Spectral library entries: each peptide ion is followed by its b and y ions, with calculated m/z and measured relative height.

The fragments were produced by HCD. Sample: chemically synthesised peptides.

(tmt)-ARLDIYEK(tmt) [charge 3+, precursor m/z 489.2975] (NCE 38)
229.158	90	b2(2+)
285.700	20	b3(2+)
301.207	30	b1
334.694	20	y3(2+)
343.213	999	b4(2+)
376.276	280	y1
399.755	50	b5(2+)
457.308	20	b2
481.287	50	b6(2+)
505.318	310	y2
545.808	80	b7(2+)
668.382	589	y3
685.419	70	b4
781.466	310	y4
798.503	10	b5
896.493	20	y5
961.567	10	b6
1090.609	30	b7

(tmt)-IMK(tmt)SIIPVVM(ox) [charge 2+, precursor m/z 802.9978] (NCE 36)
166.053	120	y1
265.122	220	y2
343.254	40	b1
364.190	10	y3
461.243	160	y4
474.295	20	b2
516.338	569	b5(2+)
572.880	999	b6(2+)
621.406	100	b7(2+)
670.941	340	b8(2+)
720.475	70	b9(2+)
831.553	30	b3
918.585	90	b4
1031.669	150	b5
1144.753	140	b6
1340.874	10	b8

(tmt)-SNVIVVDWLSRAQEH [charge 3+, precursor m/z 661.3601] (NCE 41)
156.077	470	y1
285.119	40	y2
317.202	70	b1
431.245	470	b2
484.215	30	y4
513.759	10	y8(2+)
530.314	999	b3
640.316	20	y5
643.398	579	b4
727.348	110	y6
742.466	210	b5
749.933	10	b11(2+)
840.432	100	y7
849.480	10	b13(2+)
956.561	120	b7
1026.512	90	y8
1141.538	60	y9
1240.607	30	y10
1339.675	10	y11

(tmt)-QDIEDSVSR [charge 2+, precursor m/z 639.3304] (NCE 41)
175.119	649	y1
262.151	100	y2
358.229	180	b1
448.251	999	y4
473.256	709	b2
563.278	190	y5
586.340	290	b3
692.321	50	y6
715.382	220	b4
805.405	500	y7
830.409	749	b5
917.441	420	b6
920.432	160	y8
1016.510	50	b7

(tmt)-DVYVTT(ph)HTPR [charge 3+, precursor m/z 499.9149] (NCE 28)
175.119	60	y1
255.643	250	y4(2+)
272.172	210	y2
345.197	50	b1
346.150	30	y5(2+)
373.219	340	y3
396.674	110	y6(2+)
444.266	360	b2
446.208	40	y7(2+)
510.278	350	y4
527.740	10	y8(2+)
563.263	40	b7(2+)
577.274	30	y9(2+)
607.329	999	b3
613.786	70	b8(2+)
691.292	30	y5
706.397	569	b4
792.340	60	y6
807.445	120	b5

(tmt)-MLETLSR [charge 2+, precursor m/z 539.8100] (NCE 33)
175.119	999	y1
262.151	90	y2
361.211	390	b1
375.235	40	y3
474.295	190	b2
476.283	490	y4
603.337	559	b3
605.325	170	y5
704.385	559	b4
718.409	280	y6
817.469	320	b5
904.501	240	b6

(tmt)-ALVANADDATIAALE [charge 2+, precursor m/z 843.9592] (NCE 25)
148.060	222	y1
261.145	999	y2
332.182	333	y3
403.219	555	y4
513.360	222	b3
516.303	111	y5
584.397	222	b4
698.440	222	b5
769.477	222	b6
884.504	222	b7
999.531	222	b8
1070.568	666	b9
1171.616	777	b10
1284.700	333	b11
1355.737	333	b12
1426.774	222	b13

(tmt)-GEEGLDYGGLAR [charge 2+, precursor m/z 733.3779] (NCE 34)
175.119	300	y1
246.156	30	y2
287.192	80	b1
359.240	20	y3
416.234	140	b2
473.283	50	y5
545.277	170	b3
602.298	100	b4
636.346	999	y6
715.382	100	b5
751.373	50	y7
830.409	759	b6
864.457	10	y8
921.479	120	y9
993.473	50	b7
1050.521	100	y10
1107.516	170	b9
1179.564	20	y11
1220.600	60	b10
1291.637	70	b11

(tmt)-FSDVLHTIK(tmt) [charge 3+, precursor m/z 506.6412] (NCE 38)
364.237	110	y4(2+)
376.276	450	y1
377.239	40	b1
464.271	40	b2
464.758	70	b6(2+)
489.360	440	y2
515.282	50	b7(2+)
579.298	999	b3
590.407	659	y3
678.366	649	b4
727.466	120	y4
791.450	470	b5
840.550	10	y5

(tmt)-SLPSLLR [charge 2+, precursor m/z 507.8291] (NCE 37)
175.119	999	y1
288.203	60	y2
293.190	20	y5(2+)
317.202	320	b1
401.287	30	y3
430.286	539	b2
488.319	30	y4
527.339	20	b3
585.372	380	y5
614.371	699	b4
698.456	170	y6
727.455	759	b5
840.539	250	b6

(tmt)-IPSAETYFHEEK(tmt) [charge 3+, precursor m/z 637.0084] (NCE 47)
343.254	999	b1
376.276	420	y1
386.214	140	y4(2+)
440.307	30	b2
505.318	430	y2
527.339	190	b3
598.376	270	b4
634.361	450	y3
727.419	320	b5
771.420	150	y4
828.466	170	b6
918.488	50	y5
991.530	40	b7
1081.552	10	y6
1138.598	10	b8

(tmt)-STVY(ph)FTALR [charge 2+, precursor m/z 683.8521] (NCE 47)
175.119	999	y1
288.203	170	y2
317.202	230	b1
359.240	150	y3
418.250	400	b2
460.288	70	y4
517.318	639	b3
607.356	60	y5
760.348	230	b4
850.386	30	y6
907.416	50	b5
949.454	20	y7
1050.502	20	y8

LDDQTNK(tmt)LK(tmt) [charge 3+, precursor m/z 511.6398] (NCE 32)
229.118	200	b2
344.145	100	b3
376.276	480	y1
423.812	260	y3(2+)
472.204	50	b4
480.834	799	y4(2+)
489.360	450	y2
531.358	999	y5(2+)
573.251	40	b5
595.387	390	y6(2+)
652.901	939	y7(2+)
710.414	849	y8(2+)